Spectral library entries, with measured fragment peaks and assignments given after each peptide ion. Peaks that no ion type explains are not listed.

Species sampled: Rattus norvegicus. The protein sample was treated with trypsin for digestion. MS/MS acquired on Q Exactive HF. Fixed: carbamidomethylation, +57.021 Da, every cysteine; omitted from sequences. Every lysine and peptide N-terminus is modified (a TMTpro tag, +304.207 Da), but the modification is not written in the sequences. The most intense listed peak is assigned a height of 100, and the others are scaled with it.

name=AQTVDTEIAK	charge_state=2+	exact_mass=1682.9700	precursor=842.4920
(305.214, 9) (tag ion)
(348.257, 6) (a1)
(376.252, 15) (b1)
(451.320, 17) (y1)
(476.316, 2) (a2)
(504.310, 9) (b2)
(522.357, 15) (y2)
(577.362, 2) (a3)
(587.346, 1) (b3-H2O)
(605.358, 10) (b3)
(635.441, 10) (y3)
(676.431, 2) (a4)
(686.416, 3) (b4-H2O)
(704.427, 9) (b4)
(746.471, 1) (y4-H2O)
(764.483, 5) (y4)
(819.453, 19) (b5)
(833.487, 5) (p-H2O^2)
(865.531, 16) (y5)
(902.493, 1) (b6-H2O)
(920.500, 6) (b6)
(980.558, 11) (y6)
(1021.546, 4) (a7)
(1031.531, 3) (b7-H2O)
(1049.543, 21) (b7)
(1079.629, 5) (y7)
(1134.638, 2) (a8)
(1162.626, 14) (b8)
(1180.675, 7) (y8)
(1233.666, 10) (b9)
(1291.712, 2) (y9-NH3)
(1308.736, 4) (y9)
(1683.978, 100) (p)
Estimated confidence: 99%

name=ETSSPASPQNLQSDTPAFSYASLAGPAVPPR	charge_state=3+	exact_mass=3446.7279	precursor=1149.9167
(141.102, 4) (internal-PA-CO)
(169.097, 8) (internal-PA)
(175.119, 16) (y1)
(226.118, 9) (internal-PQ)
(272.172, 3) (y2)
(305.215, 4) (tag ion)
(316.165, 4) (internal-PAF)
(340.161, 12) (internal-PQN)
(351.214, 5) (y3-H2O)
(352.198, 8) (y3-NH3)
(369.224, 100) (y3)
(434.257, 9) (b1)
(453.245, 7) (internal-PQNL)
(468.293, 4) (y4)
(535.304, 5) (b2)
(581.304, 6) (internal-PQNLQ)
(622.337, 9) (b3)
(636.382, 16) (y6)
(637.298, 3) (internal-PAFSYA)
(691.358, 9) (b4-H2O)
(693.404, 42) (y7)
(764.441, 29) (y8)
(849.464, 5) (a6)
(877.459, 37) (b6)
(877.525, 9) (y9)
(936.495, 10) (a7)
(946.479, 17) (b7-H2O)
(964.489, 85) (b7)
(964.559, 15) (y10)
(1035.593, 19) (y11)
(1189.602, 14) (b9)
(1198.658, 15) (y12)
(1286.618, 3) (b10-NH3)
(1303.644, 19) (b10)
(1398.709, 4) (b11-H2O)
(1416.727, 79) (b11)
(1432.758, 16) (y14)
(1503.798, 5) (y15)
(1544.788, 13) (b12)
(1600.848, 61) (y16)
(1631.819, 4) (b13)
(1701.895, 10) (y17)
(1746.847, 6) (b14)
(1816.921, 6) (y18)
(1829.878, 4) (b15-H2O)
(1847.893, 11) (b15)
(1903.954, 11) (y19)
(2032.013, 4) (y20)
Estimated confidence: 99%